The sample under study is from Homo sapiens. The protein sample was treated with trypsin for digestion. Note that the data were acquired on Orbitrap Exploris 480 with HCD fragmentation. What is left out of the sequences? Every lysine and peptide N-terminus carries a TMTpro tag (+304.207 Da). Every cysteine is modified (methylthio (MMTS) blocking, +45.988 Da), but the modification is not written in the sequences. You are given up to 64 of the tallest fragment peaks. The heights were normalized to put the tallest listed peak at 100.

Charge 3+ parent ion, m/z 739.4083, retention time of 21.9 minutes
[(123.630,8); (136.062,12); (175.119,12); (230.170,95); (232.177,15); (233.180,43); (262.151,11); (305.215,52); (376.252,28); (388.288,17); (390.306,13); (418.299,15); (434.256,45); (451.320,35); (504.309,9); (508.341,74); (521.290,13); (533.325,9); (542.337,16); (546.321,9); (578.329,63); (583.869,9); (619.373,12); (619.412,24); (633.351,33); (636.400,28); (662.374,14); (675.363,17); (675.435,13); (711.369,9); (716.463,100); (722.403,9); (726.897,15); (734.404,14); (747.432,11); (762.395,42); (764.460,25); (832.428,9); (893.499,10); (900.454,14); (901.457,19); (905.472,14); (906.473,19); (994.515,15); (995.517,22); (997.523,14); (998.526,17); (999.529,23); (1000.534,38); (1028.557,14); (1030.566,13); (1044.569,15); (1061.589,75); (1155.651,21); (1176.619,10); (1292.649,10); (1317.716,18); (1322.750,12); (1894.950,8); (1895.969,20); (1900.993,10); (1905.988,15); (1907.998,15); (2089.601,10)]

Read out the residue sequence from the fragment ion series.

The neutral mass is 2215.203 Da for the 3+ precursor at m/z 739.4083.

y series read C-terminus first; origin at water plus a proton (19.018):
y1 451.320: +432.302 = K(+304.21)
y2 508.341: +57.021 = G
y3 636.400: +128.059 = Q
y4 764.460: +128.060 = Q
y5 893.499: +129.039 = E
y7 1061.589: +168.090 = perhaps A + P (order unknown)
y8 1176.619: +115.030 = D
Taking the last y ion from MH+ leaves 1039.59 = a gap of unknown composition

We read the b series from the N-terminus, starting from a proton (1.007):
b1 434.256: +433.249 = E with the terminal +304.21
b2 521.290: +87.034 = S
b? 1155.651: +634.361 = a gap of unknown composition

Joining the ladders at b 521.290 and y 1176.619: 519.31 = a gap of unknown composition

So far the sequence reads ES{519.31}D{168.090}EQQGK, with masses in place of the unread parts.

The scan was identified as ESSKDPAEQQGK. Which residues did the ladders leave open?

The gap of 519.31 is SK(tmtpro), calculated 519.334.
The gap of 168.090 is PA, calculated 168.090.
Its calculated mass is 2215.227 Da, and the precursor gives 2215.203.

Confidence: very strong
What each peak is: 305.215 = intact tag; 434.256 = b(1); 451.320 = y(1); 508.341 = y(2); 521.290 = b(2); 578.329 = b(5)++; 619.373 = y(3)-NH3; 636.400 = y(3); 662.374 = b(7)++; 722.403 = internal-SSKD; 726.897 = b(8)++; 747.432 = y(4)-NH3; 764.460 = y(4); 893.499 = y(5); 1044.569 = y(7)-NH3; 1061.589 = y(7); 1155.651 = b(5); 1176.619 = y(8)